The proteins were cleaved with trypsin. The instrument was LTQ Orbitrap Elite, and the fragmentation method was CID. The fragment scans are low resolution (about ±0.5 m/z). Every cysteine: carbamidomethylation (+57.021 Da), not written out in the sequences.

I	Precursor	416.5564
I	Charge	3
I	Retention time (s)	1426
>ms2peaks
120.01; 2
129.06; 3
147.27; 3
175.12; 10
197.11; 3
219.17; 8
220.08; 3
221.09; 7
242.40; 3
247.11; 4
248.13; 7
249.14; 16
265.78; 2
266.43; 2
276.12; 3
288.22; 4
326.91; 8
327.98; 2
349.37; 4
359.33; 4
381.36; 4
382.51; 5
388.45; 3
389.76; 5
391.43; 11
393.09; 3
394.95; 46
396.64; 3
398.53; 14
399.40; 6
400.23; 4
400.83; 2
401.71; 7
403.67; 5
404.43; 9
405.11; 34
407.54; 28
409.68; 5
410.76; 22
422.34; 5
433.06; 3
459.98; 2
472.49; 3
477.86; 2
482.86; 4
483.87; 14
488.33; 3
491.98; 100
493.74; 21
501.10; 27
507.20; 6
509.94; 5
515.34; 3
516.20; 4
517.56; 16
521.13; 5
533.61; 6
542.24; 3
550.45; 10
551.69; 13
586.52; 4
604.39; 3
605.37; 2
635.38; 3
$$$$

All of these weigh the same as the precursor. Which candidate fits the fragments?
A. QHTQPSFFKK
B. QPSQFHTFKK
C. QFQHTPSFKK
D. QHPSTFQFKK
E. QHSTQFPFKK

Chosen: D (QHPSTFQFKK). Matched b and y ions: 6 for A, 4 for B, 5 for C, 9 for D and 5 for E.

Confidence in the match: near certain, 98%
Fragment annotation:
120.01  immonium F
249.14  b2-NH3
410.76  precursor-H2O+++
422.34  y3
491.98  y8++
550.45  y4